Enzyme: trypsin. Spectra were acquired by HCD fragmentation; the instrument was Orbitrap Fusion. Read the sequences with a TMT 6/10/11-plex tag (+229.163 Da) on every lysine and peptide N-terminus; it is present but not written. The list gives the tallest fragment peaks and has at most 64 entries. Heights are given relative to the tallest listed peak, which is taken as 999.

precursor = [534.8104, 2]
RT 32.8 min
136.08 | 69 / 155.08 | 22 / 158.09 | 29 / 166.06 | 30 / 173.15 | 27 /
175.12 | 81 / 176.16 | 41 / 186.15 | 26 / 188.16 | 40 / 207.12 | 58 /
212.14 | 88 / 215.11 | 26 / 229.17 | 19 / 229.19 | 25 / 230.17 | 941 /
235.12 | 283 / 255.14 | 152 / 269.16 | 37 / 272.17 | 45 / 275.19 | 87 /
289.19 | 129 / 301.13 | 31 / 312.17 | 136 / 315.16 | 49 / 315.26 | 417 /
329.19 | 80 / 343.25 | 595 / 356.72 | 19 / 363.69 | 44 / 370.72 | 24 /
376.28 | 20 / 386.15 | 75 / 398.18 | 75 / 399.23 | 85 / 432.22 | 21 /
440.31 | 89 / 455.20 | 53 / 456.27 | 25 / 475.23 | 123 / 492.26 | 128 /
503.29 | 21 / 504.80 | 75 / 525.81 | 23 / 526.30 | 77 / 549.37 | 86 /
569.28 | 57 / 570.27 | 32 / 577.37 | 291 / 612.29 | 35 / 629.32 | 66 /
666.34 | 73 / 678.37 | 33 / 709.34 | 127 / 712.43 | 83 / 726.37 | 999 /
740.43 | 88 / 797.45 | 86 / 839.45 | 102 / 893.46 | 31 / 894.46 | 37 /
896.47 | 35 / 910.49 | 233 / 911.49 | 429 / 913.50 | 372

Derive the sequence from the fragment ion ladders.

The precursor sits at m/z 534.8104 with charge 2+, so the neutral mass is 1067.606 Da.

y ions, from the C-terminus, starting at water plus a proton (19.018):
y1 175.12: +156.10 = R
y2 272.17: +97.05 = P
y3 329.19: +57.02 = G
y4 492.26: +163.07 = Y
y5 629.32: +137.06 = H
y6 726.37: +97.05 = P
From the final y ion to the full peptide (MH+): 342.24 = L/I with the terminal +229.16

The b series goes from the N-terminus, and its starting value is a proton (1.007):
b1 343.25: +342.24 = L/I with the terminal +229.16
b2 440.31: +97.06 = P
b3 577.37: +137.06 = H
b4 740.43: +163.06 = Y
b5 797.45: +57.02 = G
The last b ion falls 253.15 short of MH+ minus water, which corresponds to maybe P + R; order not shown

LPHYGPR is the matched peptide, and its calculated mass is 1067.608 Da. The masses do not tell L from I, so that choice is not read from the ladders.

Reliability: 0.99
Peak annotations:
* 175.12 = y1
* 272.17 = y2
* 329.19 = y3
* 492.26 = y4
* 629.32 = y5
* 315.16 = y5++
* 726.37 = y6
* 363.69 = y6++
* 343.25 = b1
* 440.31 = b2
* 577.37 = b3
* 740.43 = b4
* 370.72 = b4++
* 797.45 = b5
* 399.23 = b5++
* 158.09 = y1-NH3
* 255.14 = y2-NH3
* 312.17 = y3-NH3
* 475.23 = y4-NH3
* 612.29 = y5-NH3
* 709.34 = y6-NH3
* 315.26 = a1
* 549.37 = a3
* 712.43 = a4
* 525.81 = p-H2O++
* 526.30 = p-NH3++
* 155.08 = int. GP
* 207.12 = int. PH-CO
* 235.12 = int. PH
* 301.13 = int. HY
* 398.18 = int. PHY
* 455.20 = int. PHYG
* 136.08 = immonium Y
* 230.17 = tag ion